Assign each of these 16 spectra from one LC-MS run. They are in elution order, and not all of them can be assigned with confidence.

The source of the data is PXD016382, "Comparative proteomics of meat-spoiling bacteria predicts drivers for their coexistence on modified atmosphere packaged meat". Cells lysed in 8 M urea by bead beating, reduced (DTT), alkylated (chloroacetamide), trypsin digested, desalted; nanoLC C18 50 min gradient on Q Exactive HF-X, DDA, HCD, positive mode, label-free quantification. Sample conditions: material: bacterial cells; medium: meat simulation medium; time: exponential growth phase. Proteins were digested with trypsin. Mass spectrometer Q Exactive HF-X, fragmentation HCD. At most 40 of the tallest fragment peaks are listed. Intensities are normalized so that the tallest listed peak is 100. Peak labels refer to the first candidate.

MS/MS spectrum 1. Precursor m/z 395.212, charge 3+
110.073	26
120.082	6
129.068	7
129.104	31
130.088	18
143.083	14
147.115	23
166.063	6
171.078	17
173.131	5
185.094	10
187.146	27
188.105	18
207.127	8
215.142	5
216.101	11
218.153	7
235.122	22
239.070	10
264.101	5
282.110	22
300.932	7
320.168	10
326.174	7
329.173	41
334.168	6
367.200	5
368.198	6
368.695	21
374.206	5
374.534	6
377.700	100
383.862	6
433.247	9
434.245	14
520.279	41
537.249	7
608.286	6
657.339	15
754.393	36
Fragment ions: {"y1": 147.115, "y2": 218.153, "y5": 433.247, "y6": 520.279, "y7": 657.339, "y7 2+": 329.173, "y8": 754.393, "y8 2+": 377.700, "y9 2+": 434.245, "b2": 216.101, "y1-H2O": 129.104, "y1-NH3": 130.088, "y7-H2O 2+": 320.168, "y8-H2O 2+": 368.695, "a2": 188.105, "internal GA": 129.068, "internal AA": 143.083, "internal TL-CO": 187.146, "internal PH-CO": 207.127, "internal TL": 215.142, "internal PH": 235.122, "internal PHSSGA": 537.249, "Imm-H": 110.073}
Peptide call: NTTLPHSSGAAK [high]

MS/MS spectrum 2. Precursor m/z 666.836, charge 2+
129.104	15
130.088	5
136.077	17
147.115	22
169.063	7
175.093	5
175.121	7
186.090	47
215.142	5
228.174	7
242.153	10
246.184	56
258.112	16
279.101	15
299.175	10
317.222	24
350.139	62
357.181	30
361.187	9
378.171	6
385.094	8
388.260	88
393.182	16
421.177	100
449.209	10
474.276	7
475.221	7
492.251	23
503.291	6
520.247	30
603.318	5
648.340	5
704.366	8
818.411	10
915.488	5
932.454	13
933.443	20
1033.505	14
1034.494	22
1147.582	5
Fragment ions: {"y1": 175.121, "y3": 361.187, "y4": 474.276, "y5": 603.318, "y6": 704.366, "y7": 818.411, "y8": 933.443, "y9": 1034.494, "y10": 1147.582, "b2": 186.090, "b3": 299.175, "b2-NH3": 169.063}
Peptide call: ANLTN[Deamidated]NTELGER [medium]; else ANLTNNTELGER at M+1 [very low]

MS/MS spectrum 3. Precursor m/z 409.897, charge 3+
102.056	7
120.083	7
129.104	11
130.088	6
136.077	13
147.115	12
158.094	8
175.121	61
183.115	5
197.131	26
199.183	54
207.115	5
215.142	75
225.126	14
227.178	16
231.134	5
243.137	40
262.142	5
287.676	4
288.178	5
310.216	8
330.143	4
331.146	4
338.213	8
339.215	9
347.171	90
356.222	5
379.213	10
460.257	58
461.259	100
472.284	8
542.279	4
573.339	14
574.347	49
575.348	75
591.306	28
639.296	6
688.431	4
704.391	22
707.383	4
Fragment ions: {"y1": 175.121, "y3": 379.213, "y4": 542.279, "b4": 472.284, "y1-NH3": 158.094, "y5-NH3": 639.296, "Imm-E": 102.056, "Imm-F": 120.083, "Imm-Y": 136.077}
Peptide call: KETLVNYGFR at M+1 [low]

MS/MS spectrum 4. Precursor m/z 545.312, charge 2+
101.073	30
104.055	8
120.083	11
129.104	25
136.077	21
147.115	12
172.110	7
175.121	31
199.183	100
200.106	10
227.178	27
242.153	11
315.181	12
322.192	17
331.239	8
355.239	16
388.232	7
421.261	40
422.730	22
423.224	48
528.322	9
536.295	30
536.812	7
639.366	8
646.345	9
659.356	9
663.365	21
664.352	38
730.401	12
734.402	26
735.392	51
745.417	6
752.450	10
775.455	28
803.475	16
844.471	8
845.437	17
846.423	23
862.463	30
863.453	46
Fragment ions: {"y1": 175.121, "y2": 322.192, "y3": 421.261, "y4": 536.295, "y6": 664.352, "y7": 735.392, "y8": 863.453, "b2": 227.178, "b3": 355.239, "y8-NH3": 846.423, "a2": 199.183, "internal QA-CO": 172.110, "internal QA": 200.106, "internal IQ": 242.153, "Imm-Q": 101.073, "Imm-F": 120.083}
Peptide call: LIQAGAN[Deamidated]VFR [high]

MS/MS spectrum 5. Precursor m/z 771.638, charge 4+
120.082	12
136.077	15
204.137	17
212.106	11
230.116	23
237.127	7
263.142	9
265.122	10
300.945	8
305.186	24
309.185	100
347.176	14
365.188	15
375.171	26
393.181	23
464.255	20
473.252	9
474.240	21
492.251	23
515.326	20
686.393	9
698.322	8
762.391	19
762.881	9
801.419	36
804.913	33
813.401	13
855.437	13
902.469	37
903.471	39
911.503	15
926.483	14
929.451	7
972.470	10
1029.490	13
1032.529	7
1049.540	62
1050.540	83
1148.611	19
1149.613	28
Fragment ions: {"y4": 473.252, "y4 2+": 237.127, "y8": 911.503, "y14 2+": 804.913, "y15 2+": 855.437, "y17 2+": 972.470, "y18 2+": 1029.490, "b7": 813.401, "b8": 926.483, "Imm-F": 120.082}
Peptide call: QFSHLEAIVNSM[Oxidation]TPAEREDPDLINPSR at M+1 [fairly high]

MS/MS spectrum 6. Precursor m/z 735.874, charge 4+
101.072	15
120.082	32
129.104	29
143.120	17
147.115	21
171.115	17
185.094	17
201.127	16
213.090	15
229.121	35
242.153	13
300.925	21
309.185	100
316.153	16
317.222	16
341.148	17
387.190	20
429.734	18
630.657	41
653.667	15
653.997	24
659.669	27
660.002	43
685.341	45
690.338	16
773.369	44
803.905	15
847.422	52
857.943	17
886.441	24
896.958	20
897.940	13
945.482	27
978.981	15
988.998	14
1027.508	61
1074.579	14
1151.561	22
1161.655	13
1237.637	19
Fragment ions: {"y1": 147.115, "y10": 1074.579, "y11": 1237.637, "y17 2+": 978.981, "y18 2+": 1027.508, "y18 3+": 685.341, "b6": 773.369, "b6 2+": 387.190, "y1-H2O": 129.104, "internal SVE": 316.153, "internal PDQ": 341.148, "Imm-Q": 101.072, "Imm-F": 120.082}
Peptide call: MKQEQQIPDQTEFVYGHYASVEALK at M+1 [low]

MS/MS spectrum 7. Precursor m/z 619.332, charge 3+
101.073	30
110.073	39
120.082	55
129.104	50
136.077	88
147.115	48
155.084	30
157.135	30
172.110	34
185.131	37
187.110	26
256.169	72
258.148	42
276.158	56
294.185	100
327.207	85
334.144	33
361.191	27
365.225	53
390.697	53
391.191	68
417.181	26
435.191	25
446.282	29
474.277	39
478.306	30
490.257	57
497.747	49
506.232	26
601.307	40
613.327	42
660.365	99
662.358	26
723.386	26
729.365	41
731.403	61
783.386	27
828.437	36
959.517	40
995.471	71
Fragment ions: {"y1": 147.115, "y2": 276.158, "y4": 490.257, "y6": 660.365, "y7": 731.403, "y9": 959.517, "y12 2+": 662.358, "y1-H2O": 129.104, "y2-H2O": 258.148, "b7-H2O 2+": 390.697, "b7-NH3 2+": 391.191, "b9-NH3": 995.471, "b9-H2O 2+": 497.747, "a1": 101.073, "a2": 172.110, "parent-H2O 3+": 613.327, "internal LA-CO": 157.135, "internal LA": 185.131, "Imm-H": 110.073, "Imm-Y": 136.077}
Peptide call: QAYGIHQVDLAGIVDEK [fairly high]

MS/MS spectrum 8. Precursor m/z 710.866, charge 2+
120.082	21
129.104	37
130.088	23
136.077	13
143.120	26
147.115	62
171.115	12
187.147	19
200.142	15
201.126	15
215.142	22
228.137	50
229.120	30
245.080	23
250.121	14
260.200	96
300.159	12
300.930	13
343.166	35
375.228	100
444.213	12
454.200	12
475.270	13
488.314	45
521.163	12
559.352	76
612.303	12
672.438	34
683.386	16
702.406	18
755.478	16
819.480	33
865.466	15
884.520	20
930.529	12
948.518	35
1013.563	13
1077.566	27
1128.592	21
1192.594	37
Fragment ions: {"y1": 147.115, "y2": 260.200, "y3": 375.228, "y4": 488.314, "y5": 559.352, "y6": 672.438, "y7": 819.480, "y8": 948.518, "y9": 1077.566, "y10": 1192.594, "b3": 228.137, "b4": 343.166, "y1-H2O": 129.104, "y1-NH3": 130.088, "y7-CH4SO": 755.478, "y8-CH4SO": 884.520, "y9-CH4SO": 1013.563, "y10-CH4SO": 1128.592, "b5-H2O": 454.200, "a3": 200.142, "internal GL-CO": 143.120, "internal GL": 171.115, "internal LD-CO": 201.126, "internal LD": 229.120, "internal DE": 245.080, "internal AID": 300.159, "internal DEEM[Oxidation]": 521.163}
Peptide call: GGLDEEM[Oxidation]IAIDLK at M+1 [high]

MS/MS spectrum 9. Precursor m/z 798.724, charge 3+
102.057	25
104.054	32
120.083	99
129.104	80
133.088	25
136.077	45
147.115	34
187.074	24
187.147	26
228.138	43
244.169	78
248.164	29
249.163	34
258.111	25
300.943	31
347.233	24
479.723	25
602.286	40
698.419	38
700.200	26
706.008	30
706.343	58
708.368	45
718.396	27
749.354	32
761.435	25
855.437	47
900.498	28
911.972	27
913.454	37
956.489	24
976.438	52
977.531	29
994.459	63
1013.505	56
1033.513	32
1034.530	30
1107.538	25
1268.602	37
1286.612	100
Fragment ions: {"y1": 147.115, "y2": 248.164, "y3": 347.233, "y6": 708.368, "y7": 855.437, "y8": 956.489, "y9": 1013.505, "y12": 1286.612, "b6": 602.286, "b7": 749.354, "b10": 994.459, "b11": 1107.538, "y1-H2O": 129.104, "y12-H2O": 1268.602, "Imm-E": 102.057, "Imm-M": 104.054, "Imm-F": 120.083}
Peptide call: SKGDDVFGSTIN[Deamidated]GTGTFTMEVTK at M+1 [fairly high]

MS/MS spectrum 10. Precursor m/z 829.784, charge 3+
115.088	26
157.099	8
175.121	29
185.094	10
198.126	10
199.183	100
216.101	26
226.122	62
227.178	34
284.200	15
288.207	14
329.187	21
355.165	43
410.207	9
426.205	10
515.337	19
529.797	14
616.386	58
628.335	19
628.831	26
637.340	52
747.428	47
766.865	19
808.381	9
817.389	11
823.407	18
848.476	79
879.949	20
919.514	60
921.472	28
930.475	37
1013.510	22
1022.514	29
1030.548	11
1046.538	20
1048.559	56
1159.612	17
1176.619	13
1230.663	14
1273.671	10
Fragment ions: {"y1": 175.121, "y2": 288.207, "y9 2+": 529.797, "a3": 284.200}
Peptide call: ITPAAIDVVASAGFDPEYGARPIR at M+1 [low]

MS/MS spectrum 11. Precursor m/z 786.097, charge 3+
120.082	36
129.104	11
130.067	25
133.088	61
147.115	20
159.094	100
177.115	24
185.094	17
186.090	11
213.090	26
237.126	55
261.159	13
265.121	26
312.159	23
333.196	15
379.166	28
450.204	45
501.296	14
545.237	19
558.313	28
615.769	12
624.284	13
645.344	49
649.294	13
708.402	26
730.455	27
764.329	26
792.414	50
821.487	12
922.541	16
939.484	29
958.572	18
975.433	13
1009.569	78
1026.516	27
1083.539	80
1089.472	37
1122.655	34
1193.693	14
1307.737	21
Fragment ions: {"y1": 147.115, "y2": 261.159, "y7": 730.455, "y9": 958.572}
Peptide call: AENSVQDKTPDVLDIGSLVINK at M+1 [low]

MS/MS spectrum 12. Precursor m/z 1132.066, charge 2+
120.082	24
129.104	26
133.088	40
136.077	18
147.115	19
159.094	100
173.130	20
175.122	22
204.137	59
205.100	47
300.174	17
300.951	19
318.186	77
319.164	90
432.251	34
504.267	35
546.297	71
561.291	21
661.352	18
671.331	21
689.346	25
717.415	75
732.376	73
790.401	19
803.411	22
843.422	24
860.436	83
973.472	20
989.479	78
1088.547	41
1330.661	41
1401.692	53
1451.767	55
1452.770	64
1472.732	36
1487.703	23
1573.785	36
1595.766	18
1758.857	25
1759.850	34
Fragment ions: {"y1": 147.115, "y2": 204.137, "y3": 319.164, "y4": 432.251, "y5": 546.297, "y6": 732.376, "y7": 803.411, "y8": 860.436, "y9": 989.479, "y10": 1088.547, "y12": 1330.661, "y13": 1401.692, "y14": 1472.732, "y15": 1573.785, "y18": 1758.857, "b2": 205.100, "b3": 318.186, "b4": 504.267, "b5": 561.291, "b7": 689.346, "b8": 790.401, "y1-H2O": 129.104, "b3-H2O": 300.174, "b7-H2O": 671.331, "b9-H2O": 843.422, "a7": 661.352, "Imm-F": 120.082, "Imm-W": 159.094, "y18 isotope": 1759.850}
Peptide call: GFLWGGATAANQVEGAWNIDGK at M+1 [high]

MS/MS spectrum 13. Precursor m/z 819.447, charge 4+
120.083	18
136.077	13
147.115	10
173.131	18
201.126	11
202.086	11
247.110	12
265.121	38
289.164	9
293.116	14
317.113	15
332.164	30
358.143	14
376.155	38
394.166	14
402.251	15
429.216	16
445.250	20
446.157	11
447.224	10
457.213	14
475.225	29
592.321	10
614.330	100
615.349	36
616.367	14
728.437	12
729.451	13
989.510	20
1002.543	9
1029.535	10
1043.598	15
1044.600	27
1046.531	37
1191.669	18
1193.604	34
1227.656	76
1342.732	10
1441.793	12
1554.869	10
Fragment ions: {"y1": 147.115, "y8": 1002.543, "y10": 1227.656, "y10 2+": 614.330, "b2": 293.116, "b3": 394.166, "b3-H2O": 376.155, "b4-H2O": 475.225, "a2": 265.121, "internal TV-CO": 173.131, "internal TV": 201.126, "Imm-Y": 136.077}
Peptide call: EYTVLDVVNALHPTPALGGVPQEEALHYIK at M+1 [low]

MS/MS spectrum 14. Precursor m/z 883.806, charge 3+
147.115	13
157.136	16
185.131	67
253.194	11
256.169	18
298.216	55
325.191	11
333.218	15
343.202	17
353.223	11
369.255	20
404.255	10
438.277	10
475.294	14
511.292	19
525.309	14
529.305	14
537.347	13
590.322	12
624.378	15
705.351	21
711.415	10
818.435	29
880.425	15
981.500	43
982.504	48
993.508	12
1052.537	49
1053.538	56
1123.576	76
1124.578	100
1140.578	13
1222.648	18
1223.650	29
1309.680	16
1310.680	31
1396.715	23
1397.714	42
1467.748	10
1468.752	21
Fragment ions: {"y1": 147.115, "y7": 880.425, "y8": 993.508, "y9": 1140.578, "y12": 1468.752, "b7": 711.415, "y3-NH3": 343.202}
Peptide call: IVQEAGLPDGSLTNLFINYDQVNK at M+1 [fairly high]

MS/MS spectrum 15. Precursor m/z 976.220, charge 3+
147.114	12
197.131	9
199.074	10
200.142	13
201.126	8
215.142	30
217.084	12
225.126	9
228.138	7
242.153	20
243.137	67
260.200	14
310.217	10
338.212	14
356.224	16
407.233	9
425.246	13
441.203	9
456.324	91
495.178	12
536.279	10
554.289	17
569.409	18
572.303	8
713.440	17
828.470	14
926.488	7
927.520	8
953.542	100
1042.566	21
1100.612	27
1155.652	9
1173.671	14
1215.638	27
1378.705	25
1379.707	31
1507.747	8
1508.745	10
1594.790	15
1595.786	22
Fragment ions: {"y7": 713.440, "y8": 828.470, "y10": 1042.566, "y11": 1155.652, "b11": 1173.671}
Peptide call: SKVLTAESIMIPALTTNIDVDGPTVALR at M+1 [low]

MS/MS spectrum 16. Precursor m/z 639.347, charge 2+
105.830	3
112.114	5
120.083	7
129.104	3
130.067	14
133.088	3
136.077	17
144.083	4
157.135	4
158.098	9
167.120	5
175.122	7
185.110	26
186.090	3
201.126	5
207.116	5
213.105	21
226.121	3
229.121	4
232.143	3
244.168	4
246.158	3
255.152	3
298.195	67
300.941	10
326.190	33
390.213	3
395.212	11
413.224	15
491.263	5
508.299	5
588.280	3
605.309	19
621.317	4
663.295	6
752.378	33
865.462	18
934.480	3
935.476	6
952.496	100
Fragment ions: {"y1": 175.122, "y3": 390.213, "y4": 491.263, "y5": 605.309, "y6": 752.378, "y7": 865.462, "y8": 952.496, "b2": 326.190, "b3": 413.224, "y5-NH3": 588.280, "y8-H2O": 934.480, "y8-NH3": 935.476, "b3-H2O": 395.212, "b4-H2O": 508.299, "a1": 112.114, "a2": 298.195, "internal SL": 201.126, "Imm-F": 120.083}
Peptide call: [Delta:H(2)C(2)]-LWSLFNTTNR [medium]